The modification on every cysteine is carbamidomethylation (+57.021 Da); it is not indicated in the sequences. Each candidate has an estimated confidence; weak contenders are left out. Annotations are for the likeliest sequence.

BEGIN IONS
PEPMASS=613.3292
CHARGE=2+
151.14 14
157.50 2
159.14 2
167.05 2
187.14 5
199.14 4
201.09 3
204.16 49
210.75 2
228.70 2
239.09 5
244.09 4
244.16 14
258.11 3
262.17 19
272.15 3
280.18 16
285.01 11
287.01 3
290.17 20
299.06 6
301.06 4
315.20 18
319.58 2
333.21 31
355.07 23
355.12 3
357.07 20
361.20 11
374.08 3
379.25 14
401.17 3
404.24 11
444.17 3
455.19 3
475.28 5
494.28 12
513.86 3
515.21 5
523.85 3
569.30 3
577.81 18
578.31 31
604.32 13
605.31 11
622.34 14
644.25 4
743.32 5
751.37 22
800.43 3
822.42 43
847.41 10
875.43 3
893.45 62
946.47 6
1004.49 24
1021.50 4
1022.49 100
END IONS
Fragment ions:
151.14 → y1 +K[Label:2H(4)]
280.18 → y2 +E
379.25 → y3 +V
494.28 → y4 +D
622.34 → y5 +Q
751.37 → y6 +E
822.42 → y7 +A
893.45 → y8 +A
1022.49 → y9 +E
577.81 → y10^2+ +K[Label:2H(4)]
204.16 → b2 +AK[Label:2H(4)]
333.21 → b3 +E
404.24 → b4 +A
475.28 → b5 +A
604.32 → b6 +E
847.41 → b8 +QD
946.47 → b9 +V
262.17 → y2-18
605.31 → y5-17
875.43 → y8-18
1004.49 → y9-18
569.30 → y10-17^2+
187.14 → b2-17
315.20 → b3-18
201.09 → internal EA
244.09 → internal QD
258.11 → internal EQ
401.17 → internal EAAE
444.17 → internal AEQD
Potential peptides: {"AK[Label:2H(4)]EAAEQDVEK[Label:2H(4)]": "99%"}
Calculated mass: 1224.6438 Da
Matched intensity: 72%
Backbone bonds with an ion: 10 of 10
Measured neutral mass: 1224.644 Da
Residues whose order the peaks leave open: none

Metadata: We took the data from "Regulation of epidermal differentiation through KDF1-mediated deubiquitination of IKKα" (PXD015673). Sample species: Homo sapiens. The study looks for proteins that interact with KDF1 in differentiating skin keratinocytes. SILAC heavy-labelled keratinocytes expressing tagged KDF1 were mixed with light-labelled control cells after a calcium shift. Tandem affinity purification was followed by LC-MS/MS. Recorded for this sample: material: keratinocytes; treatment: calcium shift; time: 24 h after calcium shift; extract: tandem affinity purification (Ni-NTA and anti-HA); silac mix: heavy HA-His6-KDF1 transfected vs light control. Source instrument: Q Exactive.